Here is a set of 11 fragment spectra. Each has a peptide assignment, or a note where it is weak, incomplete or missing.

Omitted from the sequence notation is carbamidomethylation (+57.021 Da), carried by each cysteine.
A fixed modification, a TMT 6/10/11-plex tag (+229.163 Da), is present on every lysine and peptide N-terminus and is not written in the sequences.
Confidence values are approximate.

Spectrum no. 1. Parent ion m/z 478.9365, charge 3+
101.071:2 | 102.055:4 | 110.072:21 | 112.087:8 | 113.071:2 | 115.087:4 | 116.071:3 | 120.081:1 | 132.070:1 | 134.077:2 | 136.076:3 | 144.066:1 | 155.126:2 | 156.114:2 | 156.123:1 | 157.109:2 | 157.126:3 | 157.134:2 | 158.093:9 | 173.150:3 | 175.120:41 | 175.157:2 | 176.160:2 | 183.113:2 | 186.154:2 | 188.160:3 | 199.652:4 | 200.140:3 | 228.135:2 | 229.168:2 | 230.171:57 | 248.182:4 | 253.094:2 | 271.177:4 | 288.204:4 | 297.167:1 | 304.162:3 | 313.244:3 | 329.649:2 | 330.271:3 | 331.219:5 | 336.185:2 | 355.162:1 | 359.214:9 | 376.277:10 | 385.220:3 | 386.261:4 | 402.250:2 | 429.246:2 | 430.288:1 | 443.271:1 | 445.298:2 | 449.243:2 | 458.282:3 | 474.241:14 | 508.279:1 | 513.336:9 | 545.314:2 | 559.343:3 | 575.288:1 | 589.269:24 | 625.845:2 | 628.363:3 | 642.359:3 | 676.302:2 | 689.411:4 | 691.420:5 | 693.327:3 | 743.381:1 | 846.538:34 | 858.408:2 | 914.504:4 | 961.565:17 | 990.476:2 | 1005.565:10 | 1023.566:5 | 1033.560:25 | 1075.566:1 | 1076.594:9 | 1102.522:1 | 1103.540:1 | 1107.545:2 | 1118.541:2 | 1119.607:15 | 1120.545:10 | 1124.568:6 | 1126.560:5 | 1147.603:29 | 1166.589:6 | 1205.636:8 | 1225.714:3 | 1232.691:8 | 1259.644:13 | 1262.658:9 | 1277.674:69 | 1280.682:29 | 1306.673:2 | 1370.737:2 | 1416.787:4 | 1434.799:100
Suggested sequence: EDDSKNLR (prob. 95%)
Matched intensity: 55%
Assignments:
102.055  E immonium
112.087  R-NH3 immonium
157.109  y_1-H2O
158.093  y_1-NH3
175.120  y_1
230.171  whole tag
271.177  y_2-NH3
288.204  y_2
331.219  a_1
359.214  b_1
385.220  y_3-NH3
402.250  y_3
474.241  b_2
508.279  b_5-H2O^2+
559.343  int SKN
589.269  b_3
676.302  b_4
846.538  y_5
961.565  y_6
1005.565  a_5
1033.560  b_5
1076.594  y_7
1119.607  a_6
1147.603  b_6
1434.799  precursor

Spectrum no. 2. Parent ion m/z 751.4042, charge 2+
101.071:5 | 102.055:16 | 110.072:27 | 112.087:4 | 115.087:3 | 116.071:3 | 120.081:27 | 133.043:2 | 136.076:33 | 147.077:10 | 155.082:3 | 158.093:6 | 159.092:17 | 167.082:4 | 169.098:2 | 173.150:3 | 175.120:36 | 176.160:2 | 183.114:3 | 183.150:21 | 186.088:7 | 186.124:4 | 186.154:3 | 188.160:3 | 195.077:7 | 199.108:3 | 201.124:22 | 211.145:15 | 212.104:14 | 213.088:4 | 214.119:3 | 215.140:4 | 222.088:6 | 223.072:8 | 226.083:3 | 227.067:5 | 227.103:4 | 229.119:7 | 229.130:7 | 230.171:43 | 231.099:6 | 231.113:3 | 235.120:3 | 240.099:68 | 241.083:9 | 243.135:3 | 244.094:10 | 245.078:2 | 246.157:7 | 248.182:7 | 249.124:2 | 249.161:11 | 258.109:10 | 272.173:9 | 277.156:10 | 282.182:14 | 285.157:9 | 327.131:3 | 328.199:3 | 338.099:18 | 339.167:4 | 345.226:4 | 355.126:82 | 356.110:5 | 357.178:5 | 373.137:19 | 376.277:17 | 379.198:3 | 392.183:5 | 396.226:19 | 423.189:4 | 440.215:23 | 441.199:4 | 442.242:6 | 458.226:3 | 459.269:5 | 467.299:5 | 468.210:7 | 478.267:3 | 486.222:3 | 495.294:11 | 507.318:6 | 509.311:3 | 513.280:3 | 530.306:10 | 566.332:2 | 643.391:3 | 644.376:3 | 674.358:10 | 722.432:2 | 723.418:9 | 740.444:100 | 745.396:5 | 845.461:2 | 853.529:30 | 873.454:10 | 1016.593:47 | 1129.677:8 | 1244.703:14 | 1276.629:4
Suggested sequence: unknown

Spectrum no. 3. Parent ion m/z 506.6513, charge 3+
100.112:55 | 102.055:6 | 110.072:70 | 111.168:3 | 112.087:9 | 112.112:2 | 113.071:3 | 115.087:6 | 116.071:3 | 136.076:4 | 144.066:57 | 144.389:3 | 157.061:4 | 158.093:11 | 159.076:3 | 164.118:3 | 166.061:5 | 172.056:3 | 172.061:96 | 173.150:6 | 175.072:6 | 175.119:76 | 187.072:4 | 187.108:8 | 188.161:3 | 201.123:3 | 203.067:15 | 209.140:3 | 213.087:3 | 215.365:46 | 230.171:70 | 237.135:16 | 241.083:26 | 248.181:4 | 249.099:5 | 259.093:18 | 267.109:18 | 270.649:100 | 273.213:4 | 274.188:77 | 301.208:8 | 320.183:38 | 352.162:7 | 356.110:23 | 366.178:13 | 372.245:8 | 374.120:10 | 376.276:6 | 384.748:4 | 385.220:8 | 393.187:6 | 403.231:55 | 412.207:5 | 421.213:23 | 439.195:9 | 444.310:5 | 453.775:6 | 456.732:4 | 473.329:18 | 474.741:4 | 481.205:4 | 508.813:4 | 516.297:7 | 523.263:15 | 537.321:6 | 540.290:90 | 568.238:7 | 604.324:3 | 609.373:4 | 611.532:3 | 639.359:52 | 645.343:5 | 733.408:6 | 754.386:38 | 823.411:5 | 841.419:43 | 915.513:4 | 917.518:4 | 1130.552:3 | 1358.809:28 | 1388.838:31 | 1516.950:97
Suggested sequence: unidentified

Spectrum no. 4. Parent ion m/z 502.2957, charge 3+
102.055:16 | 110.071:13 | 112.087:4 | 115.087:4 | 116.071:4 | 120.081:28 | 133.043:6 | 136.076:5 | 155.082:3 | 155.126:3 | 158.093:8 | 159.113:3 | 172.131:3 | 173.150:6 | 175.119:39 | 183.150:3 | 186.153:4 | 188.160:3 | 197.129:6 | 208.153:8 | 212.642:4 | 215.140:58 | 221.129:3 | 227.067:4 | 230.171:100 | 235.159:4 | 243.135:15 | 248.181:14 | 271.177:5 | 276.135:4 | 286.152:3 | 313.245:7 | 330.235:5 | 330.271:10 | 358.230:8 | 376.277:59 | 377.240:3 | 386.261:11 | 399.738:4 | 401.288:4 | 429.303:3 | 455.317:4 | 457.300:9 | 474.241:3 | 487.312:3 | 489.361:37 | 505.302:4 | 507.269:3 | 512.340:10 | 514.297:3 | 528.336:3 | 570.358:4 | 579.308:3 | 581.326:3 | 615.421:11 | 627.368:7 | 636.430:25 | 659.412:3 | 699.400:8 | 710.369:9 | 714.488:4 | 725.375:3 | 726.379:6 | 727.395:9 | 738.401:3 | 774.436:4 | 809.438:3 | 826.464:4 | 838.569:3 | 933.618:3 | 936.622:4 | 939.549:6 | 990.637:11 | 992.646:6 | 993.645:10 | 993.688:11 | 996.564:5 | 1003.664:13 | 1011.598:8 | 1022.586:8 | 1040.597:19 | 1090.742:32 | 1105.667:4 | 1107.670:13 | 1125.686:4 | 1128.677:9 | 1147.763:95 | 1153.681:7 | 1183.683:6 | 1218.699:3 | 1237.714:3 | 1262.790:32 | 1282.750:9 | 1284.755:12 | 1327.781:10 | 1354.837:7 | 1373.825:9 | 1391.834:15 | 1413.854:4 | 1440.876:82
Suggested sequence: M(+15.99)REEVITLIR (prob. 55%)
Assignments:
102.055  E immonium
112.087  R-NH3 immonium
158.093  y_1-NH3
175.119  y_1
230.171  whole tag
271.177  y_2-NH3
401.288  y_3
615.421  y_5
714.488  y_6
727.395  b_4-CH4SO
826.464  b_5-CH4SO
939.549  b_6-CH4SO
1040.597  b_7-CH4SO
1128.677  y_9
1153.681  b_8-CH4SO

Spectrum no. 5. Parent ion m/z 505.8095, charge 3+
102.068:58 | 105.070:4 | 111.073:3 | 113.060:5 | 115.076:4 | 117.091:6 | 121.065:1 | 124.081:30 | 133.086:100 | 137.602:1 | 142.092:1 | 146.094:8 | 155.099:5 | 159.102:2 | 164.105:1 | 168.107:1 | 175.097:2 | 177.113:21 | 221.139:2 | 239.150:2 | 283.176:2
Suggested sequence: no reliable match

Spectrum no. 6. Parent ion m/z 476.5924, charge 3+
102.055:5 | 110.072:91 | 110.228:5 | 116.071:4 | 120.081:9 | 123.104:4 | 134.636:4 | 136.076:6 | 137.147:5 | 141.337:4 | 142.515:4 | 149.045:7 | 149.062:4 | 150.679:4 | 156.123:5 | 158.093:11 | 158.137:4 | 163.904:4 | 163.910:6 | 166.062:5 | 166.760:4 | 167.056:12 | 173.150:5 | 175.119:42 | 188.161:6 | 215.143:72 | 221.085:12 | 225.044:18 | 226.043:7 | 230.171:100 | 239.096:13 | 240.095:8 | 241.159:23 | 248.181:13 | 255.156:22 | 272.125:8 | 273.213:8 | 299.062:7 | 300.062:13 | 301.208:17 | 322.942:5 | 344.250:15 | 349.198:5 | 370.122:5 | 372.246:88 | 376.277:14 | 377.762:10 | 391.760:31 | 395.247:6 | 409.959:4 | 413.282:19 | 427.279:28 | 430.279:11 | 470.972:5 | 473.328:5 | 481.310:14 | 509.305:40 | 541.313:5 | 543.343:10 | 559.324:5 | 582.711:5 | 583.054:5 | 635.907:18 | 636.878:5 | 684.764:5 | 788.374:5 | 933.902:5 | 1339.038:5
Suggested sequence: no peptide assigned

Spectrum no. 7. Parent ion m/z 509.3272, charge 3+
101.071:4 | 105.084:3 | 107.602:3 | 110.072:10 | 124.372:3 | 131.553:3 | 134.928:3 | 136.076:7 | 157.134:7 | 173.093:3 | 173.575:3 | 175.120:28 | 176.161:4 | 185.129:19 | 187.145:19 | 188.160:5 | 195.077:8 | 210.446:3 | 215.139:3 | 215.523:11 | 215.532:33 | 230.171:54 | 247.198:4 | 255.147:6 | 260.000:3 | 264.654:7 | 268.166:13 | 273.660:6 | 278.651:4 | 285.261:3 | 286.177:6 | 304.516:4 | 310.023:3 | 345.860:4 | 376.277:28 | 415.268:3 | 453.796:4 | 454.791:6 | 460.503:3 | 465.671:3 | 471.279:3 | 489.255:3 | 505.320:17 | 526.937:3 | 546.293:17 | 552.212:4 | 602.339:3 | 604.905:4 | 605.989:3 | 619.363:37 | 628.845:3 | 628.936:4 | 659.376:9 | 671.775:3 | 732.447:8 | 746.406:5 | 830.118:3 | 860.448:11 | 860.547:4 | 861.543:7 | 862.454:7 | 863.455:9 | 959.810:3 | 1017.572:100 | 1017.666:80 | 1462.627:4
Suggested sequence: none found

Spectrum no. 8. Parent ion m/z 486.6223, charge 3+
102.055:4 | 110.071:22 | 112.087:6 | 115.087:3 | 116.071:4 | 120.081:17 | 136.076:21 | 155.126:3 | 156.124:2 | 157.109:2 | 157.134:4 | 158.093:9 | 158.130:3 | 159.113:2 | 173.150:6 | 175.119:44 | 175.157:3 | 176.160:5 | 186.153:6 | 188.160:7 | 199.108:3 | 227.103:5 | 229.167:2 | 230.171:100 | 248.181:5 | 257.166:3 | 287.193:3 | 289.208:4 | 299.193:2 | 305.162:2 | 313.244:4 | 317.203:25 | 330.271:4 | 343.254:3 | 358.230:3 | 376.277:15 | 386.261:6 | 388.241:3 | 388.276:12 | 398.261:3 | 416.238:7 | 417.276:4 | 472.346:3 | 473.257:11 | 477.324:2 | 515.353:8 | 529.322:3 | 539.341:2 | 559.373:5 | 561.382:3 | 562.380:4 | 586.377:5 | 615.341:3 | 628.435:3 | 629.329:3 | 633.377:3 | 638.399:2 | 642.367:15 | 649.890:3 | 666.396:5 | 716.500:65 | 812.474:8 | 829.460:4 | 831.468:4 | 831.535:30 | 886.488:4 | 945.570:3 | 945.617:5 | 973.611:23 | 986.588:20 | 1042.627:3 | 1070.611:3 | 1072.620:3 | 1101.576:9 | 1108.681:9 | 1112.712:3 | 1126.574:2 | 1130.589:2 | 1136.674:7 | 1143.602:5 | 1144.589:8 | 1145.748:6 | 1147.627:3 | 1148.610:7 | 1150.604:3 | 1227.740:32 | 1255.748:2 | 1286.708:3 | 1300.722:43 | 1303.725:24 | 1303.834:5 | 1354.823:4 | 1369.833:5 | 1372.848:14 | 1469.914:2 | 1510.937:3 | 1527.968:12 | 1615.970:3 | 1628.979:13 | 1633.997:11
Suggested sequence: GELSKYFR (prob. 75%)
Assignments:
102.055  E immonium
112.087  R-NH3 immonium
120.081  F immonium
136.076  Y immonium
157.109  y_1-H2O
158.093  y_1-NH3
175.119  y_1
230.171  whole tag
287.193  b_1
305.162  y_2-NH3
388.241  a_2
416.238  b_2
529.322  b_3
633.377  b_7-H2O^2+
642.367  b_7^2+
945.617  a_5
973.611  b_5
1042.627  y_6
1108.681  a_6
1136.674  b_6

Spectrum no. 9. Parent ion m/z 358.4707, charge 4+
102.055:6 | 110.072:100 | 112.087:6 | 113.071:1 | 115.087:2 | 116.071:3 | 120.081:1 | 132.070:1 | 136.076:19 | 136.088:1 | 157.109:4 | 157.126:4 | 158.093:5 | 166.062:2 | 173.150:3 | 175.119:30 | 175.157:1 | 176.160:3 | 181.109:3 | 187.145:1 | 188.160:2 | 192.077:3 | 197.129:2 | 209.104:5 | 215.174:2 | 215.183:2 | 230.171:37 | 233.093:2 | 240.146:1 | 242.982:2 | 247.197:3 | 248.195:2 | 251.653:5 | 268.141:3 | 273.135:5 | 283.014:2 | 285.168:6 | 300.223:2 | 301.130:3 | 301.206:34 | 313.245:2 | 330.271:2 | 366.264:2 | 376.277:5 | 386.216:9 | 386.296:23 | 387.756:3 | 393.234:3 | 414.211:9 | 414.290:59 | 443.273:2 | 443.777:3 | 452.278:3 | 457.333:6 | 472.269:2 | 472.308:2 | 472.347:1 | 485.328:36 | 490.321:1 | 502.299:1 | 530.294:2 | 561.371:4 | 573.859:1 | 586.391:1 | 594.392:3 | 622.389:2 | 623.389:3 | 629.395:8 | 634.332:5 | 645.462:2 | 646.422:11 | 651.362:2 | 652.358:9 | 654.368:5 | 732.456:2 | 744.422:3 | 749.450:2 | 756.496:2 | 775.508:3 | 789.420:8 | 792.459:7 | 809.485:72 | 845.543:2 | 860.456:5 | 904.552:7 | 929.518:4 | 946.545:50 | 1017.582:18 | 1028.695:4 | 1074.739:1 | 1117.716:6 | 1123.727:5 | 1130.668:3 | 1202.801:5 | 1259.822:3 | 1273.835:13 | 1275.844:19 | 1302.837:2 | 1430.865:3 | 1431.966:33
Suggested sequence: no reliable match

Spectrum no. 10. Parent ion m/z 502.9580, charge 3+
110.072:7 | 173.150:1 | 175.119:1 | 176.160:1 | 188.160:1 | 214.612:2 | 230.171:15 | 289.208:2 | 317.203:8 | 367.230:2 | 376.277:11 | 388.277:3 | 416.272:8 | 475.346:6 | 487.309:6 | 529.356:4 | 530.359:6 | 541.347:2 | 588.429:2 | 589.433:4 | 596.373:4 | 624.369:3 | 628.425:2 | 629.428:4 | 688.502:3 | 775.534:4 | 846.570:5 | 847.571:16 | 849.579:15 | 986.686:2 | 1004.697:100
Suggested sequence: HVPTEALQNLR (prob. 35%); SVTQEDIQK as its M+1 isotope (prob. 15%)
Different peptides fit this precursor.
Assignments for the first candidate:
110.072  H immonium
175.119  y_1
230.171  whole tag
367.230  b_1

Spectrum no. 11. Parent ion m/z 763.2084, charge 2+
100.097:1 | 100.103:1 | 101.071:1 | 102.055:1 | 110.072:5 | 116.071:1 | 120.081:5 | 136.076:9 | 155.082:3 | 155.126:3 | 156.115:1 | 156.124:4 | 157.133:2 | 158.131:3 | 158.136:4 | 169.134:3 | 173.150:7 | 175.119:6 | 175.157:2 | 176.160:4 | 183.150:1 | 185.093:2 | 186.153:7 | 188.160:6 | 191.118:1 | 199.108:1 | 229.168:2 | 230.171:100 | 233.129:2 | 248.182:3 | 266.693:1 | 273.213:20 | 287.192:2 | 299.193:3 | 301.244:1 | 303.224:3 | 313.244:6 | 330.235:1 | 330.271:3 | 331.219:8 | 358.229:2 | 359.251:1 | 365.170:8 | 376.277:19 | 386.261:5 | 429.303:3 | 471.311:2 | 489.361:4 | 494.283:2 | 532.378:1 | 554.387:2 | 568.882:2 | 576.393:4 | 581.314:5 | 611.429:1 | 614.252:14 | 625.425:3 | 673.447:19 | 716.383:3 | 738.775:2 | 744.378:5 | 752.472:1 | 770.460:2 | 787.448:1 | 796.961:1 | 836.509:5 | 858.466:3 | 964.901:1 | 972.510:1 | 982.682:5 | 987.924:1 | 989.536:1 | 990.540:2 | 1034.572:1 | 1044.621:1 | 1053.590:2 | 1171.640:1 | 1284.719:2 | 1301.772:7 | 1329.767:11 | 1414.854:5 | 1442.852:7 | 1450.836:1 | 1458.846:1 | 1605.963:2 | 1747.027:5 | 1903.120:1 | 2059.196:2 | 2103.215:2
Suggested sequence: no reliable match

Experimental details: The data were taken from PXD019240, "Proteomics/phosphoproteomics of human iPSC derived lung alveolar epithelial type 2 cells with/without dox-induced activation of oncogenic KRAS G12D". Taxon: Homo sapiens. Cleavage enzyme: trypsin. The instrument in this experiment was Q Exactive HF-X. Where isotope peaks gave a fragment's charge, it was converted to its singly charged m/z.